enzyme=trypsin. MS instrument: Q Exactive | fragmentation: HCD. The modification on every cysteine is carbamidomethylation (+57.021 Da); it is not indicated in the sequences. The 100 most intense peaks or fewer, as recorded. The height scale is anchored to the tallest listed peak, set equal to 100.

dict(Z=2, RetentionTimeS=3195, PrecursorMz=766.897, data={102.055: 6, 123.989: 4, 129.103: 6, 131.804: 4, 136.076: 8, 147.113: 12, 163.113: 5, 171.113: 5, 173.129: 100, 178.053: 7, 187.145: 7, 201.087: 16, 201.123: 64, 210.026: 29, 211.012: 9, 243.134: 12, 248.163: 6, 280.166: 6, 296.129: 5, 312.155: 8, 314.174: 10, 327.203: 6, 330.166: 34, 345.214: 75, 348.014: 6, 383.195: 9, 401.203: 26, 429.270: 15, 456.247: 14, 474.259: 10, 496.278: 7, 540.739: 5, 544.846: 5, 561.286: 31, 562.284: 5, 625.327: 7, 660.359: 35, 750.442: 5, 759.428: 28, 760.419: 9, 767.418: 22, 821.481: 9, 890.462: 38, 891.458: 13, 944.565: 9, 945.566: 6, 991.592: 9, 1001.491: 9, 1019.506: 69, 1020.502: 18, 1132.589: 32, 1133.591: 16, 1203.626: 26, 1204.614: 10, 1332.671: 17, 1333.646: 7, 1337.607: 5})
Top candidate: SLEALEMVVSEPTK
Est. probability: 0.99
Alternative assignments: -
Calculated mass: 1531.7804 Da
Intensity explained: 78%
Precursor neutral mass: 1531.779 Da
Order not shown by the fragments: S1-L2
Marked peaks: immonium E 102.055, y1-H2O+ 129.103, y1+ 147.113, a2+ 173.129, int EA 201.087, b2+ 201.123, int LE 243.134, y2+ 248.163, b3-H2O+ 312.155, int LEA 314.174, y3-H2O+ 327.203, b3+ 330.166, y3+ 345.214, b4-H2O+ 383.195, b4+ 401.203, y4-H2O+ 456.247, y4+ 474.259, b5-H2O+ 496.278, y5+ 561.286, b6-H2O+ 625.327, y6+ 660.359, y7+ 759.428, y8+ 890.462, y8+ isotope 891.458, y9-H2O+ 1001.491, y9+ 1019.506, y9+ isotope 1020.502, y10+ 1132.589, y10+ isotope 1133.591, y11+ 1203.626, y12+ 1332.671